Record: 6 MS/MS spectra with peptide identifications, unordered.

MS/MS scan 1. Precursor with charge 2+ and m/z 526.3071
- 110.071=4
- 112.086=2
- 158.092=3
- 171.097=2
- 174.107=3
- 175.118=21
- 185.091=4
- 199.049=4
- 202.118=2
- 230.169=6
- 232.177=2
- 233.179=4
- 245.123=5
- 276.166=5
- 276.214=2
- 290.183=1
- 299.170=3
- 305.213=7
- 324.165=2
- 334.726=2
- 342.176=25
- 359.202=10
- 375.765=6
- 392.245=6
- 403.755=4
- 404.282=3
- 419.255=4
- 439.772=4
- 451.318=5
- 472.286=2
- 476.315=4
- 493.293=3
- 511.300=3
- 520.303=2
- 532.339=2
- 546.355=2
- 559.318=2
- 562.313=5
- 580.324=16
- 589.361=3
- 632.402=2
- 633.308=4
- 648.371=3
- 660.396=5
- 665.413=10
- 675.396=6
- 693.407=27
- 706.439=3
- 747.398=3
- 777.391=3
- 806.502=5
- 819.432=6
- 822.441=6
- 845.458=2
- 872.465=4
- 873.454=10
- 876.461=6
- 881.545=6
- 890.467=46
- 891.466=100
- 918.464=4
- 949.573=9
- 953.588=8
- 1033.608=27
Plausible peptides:
1. [+304.2071]-STSLPSR: 0.99
Elemental formula: C38[13C]7H79N11[15N]2O15 | Precursor error: +0.2 ppm | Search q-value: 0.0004
Peak identities: 112.086 (imm R-NH3); 158.092 (y1-NH3); 175.118 (y1); 245.123 (y2-NH3); 305.213 (tag ion); 342.176 (y3-NH3); 359.202 (y3); 392.245 (b1); 472.286 (y4); 493.293 (b2); 559.318 (y5); 562.313 (b3-H2O); 580.324 (b3); 665.413 (a4); 675.396 (b4-H2O); 693.407 (b4)

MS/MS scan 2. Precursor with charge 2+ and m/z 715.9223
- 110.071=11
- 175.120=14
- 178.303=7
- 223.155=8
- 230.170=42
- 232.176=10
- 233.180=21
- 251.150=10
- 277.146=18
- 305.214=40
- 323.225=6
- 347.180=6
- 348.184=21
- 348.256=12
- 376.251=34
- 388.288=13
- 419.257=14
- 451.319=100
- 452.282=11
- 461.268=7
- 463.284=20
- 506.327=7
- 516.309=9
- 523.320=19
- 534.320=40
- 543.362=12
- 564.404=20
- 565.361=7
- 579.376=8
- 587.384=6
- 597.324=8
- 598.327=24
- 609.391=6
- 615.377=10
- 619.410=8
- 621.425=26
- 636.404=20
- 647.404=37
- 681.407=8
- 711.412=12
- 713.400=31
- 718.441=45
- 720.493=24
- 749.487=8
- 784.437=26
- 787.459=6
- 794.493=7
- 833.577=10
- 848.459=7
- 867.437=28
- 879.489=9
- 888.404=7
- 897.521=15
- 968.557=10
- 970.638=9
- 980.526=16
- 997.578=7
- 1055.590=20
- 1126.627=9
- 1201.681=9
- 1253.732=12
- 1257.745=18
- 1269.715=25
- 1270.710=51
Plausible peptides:
1. [+304.2071]-ASALAC[+45.9877]LK[+304.2071]: 0.90
Peak identities: 305.214 (tag ion); 348.256 (a1); 376.251 (b1); 451.319 (y1); 463.284 (b2); 506.327 (a3); 516.309 (b3-H2O); 534.320 (b3); 564.404 (y2); 619.410 (a4); 647.404 (b4); 713.400 (y3); 718.441 (b5); 784.437 (y4); 867.437 (b6); 897.521 (y5); 968.557 (y6); 980.526 (b7); 1055.590 (y7)

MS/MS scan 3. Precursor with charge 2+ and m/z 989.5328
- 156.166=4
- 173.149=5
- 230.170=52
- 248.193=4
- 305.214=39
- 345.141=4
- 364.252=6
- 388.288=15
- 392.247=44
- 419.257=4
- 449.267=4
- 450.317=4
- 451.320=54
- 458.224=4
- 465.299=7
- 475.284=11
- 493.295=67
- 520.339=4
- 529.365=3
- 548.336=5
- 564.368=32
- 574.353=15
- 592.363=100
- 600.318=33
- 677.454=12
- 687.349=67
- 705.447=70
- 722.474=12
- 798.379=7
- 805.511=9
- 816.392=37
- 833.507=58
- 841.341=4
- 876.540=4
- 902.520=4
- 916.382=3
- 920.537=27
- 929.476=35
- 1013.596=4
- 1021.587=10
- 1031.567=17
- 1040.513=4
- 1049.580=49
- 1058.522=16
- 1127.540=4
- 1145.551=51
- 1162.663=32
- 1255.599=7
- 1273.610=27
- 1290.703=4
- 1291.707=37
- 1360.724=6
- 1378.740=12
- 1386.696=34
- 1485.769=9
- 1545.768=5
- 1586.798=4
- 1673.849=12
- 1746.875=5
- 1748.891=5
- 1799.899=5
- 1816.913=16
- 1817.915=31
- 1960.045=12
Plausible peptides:
1. [+304.2071]-STVLQSELESC[+45.9877]K[+304.2071]: 0.90
Peak identities: 305.214 (tag ion); 345.141 (int QSE); 364.252 (a1); 392.247 (b1); 451.320 (y1); 458.224 (int LQSE); 465.299 (a2); 475.284 (b2-H2O); 493.295 (b2); 564.368 (a3); 574.353 (b3-H2O); 592.363 (b3); 600.318 (y2); 677.454 (a4); 687.349 (y3); 705.447 (b4); 798.379 (y4-H2O); 805.511 (a5); 816.392 (y4); 833.507 (b5); 902.520 (b6-H2O); 920.537 (b6); 929.476 (y5); 1021.587 (a7); 1031.567 (b7-H2O); 1040.513 (y6-H2O); 1049.580 (b7); 1058.522 (y6); 1127.540 (y7-H2O); 1145.551 (y7); 1162.663 (b8); 1255.599 (y8-H2O); 1273.610 (y8); 1291.707 (b9); 1360.724 (b10-H2O); 1378.740 (b10); 1386.696 (y9); 1485.769 (y10); 1586.798 (y11)

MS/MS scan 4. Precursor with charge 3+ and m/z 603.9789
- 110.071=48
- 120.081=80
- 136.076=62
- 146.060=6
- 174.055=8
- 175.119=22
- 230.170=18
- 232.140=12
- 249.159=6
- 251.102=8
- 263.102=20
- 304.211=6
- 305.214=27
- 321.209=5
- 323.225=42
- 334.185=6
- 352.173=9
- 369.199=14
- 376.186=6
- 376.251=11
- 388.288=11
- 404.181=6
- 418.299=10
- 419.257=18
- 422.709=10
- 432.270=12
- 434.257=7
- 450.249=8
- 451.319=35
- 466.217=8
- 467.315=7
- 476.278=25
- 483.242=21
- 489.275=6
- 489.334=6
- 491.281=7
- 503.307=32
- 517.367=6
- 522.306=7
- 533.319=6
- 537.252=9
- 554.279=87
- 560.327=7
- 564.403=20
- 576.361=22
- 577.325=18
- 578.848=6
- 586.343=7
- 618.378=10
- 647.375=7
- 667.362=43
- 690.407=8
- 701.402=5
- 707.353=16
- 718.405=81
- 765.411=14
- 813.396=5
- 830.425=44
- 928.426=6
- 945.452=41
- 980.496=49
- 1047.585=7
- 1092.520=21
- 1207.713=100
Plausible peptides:
1. [+304.2071]-NGEIFDYLANHGR: 0.99
Elemental formula: C74[13C]7H121N21[15N]2O24 | Precursor error: +1.0 ppm | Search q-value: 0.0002
Peak identities: 110.071 (imm H); 120.081 (imm F); 136.076 (imm Y); 175.119 (y1); 232.140 (y2); 263.102 (int FD); 305.214 (tag ion); 334.185 (y6²⁺); 352.173 (y3-NH3); 369.199 (y3); 376.186 (int IFD); 419.257 (b1); 466.217 (y4-NH3); 476.278 (b2); 483.242 (y4); 537.252 (y5-NH3); 554.279 (y5); 577.325 (a3); 667.362 (y6); 690.407 (a4); 718.405 (b4); 813.396 (y7-NH3); 830.425 (y7); 928.426 (y8-NH3); 945.452 (y8); 980.496 (b6); 1092.520 (y9)

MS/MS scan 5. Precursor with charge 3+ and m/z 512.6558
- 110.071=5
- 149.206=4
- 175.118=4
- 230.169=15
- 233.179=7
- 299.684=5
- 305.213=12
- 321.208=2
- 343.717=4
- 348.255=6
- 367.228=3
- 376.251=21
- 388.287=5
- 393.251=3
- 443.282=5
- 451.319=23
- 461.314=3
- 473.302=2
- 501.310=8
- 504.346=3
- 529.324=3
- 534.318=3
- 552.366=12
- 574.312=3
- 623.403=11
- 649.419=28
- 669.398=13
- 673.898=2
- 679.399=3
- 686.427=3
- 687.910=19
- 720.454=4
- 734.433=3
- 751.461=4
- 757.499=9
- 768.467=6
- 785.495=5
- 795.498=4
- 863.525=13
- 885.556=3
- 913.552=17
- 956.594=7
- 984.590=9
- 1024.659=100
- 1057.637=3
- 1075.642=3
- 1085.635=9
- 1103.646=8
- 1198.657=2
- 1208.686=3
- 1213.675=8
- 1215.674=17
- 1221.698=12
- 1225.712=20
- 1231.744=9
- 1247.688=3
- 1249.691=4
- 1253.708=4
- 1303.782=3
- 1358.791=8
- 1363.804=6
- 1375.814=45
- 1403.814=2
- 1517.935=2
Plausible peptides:
1. [+304.2071]-RGPAVQATK[+304.2071]: 0.99
Elemental formula: C55[13C]14H120N16[15N]4O18 | Precursor error: +1.0 ppm | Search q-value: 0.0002
Peak identities: 299.684 (b3-NH3²⁺); 305.213 (tag ion); 343.717 (b4²⁺); 367.228 (y4-H2O²⁺); 393.251 (b5²⁺); 451.319 (y1); 461.314 (b1); 501.310 (b2-NH3); 529.324 (y8-H2O²⁺); 534.318 (b8-H2O²⁺); 552.366 (y2); 623.403 (y3); 669.398 (b4-NH3); 686.427 (b4); 734.433 (y4-NH3); 751.461 (y4); 757.499 (a5); 768.467 (b5-NH3); 785.495 (b5); 885.556 (a6); 913.552 (b6); 956.594 (a7); 984.590 (b7); 1057.637 (y8-H2O); 1075.642 (y8); 1085.635 (b8)

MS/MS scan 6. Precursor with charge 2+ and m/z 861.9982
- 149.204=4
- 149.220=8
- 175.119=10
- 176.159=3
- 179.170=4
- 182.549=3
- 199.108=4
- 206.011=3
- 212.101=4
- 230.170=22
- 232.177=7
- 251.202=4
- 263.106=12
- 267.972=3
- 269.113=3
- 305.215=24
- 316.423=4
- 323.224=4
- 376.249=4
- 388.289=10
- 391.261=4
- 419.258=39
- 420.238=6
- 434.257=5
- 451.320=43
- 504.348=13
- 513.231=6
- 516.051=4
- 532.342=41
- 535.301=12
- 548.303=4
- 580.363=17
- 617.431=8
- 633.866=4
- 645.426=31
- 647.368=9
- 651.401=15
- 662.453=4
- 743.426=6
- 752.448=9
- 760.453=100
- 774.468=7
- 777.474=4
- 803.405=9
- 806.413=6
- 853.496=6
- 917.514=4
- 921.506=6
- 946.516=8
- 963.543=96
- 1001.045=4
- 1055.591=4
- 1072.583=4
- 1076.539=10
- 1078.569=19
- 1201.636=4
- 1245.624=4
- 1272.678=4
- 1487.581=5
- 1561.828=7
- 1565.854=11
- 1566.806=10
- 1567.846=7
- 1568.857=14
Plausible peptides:
1. [+304.2071]-NLIDPNTAEK[+304.2071]: 0.99
Elemental formula: C63[13C]14H129N15[15N]4O24 | Precursor error: +0.6 ppm | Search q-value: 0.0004
Peak identities: 212.101 (int PN); 305.215 (tag ion); 391.261 (a1); 419.258 (b1); 451.320 (y1); 504.348 (a2); 513.231 (int PNTAE); 532.342 (b2); 580.363 (y2); 617.431 (a3); 645.426 (b3); 651.401 (y3); 743.426 (b4-NH3); 752.448 (y4); 760.453 (b4); 946.516 (y6-NH3); 963.543 (y6); 1078.569 (y7); 1272.678 (b9)

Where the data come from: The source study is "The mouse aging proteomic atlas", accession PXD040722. The biological material was derived from Mus musculus. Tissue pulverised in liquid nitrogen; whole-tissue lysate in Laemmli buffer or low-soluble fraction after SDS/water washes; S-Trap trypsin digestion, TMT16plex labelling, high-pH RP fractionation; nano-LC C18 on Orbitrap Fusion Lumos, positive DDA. The enzyme used for digestion was trypsin. Instrument of acquisition: Orbitrap Fusion Lumos.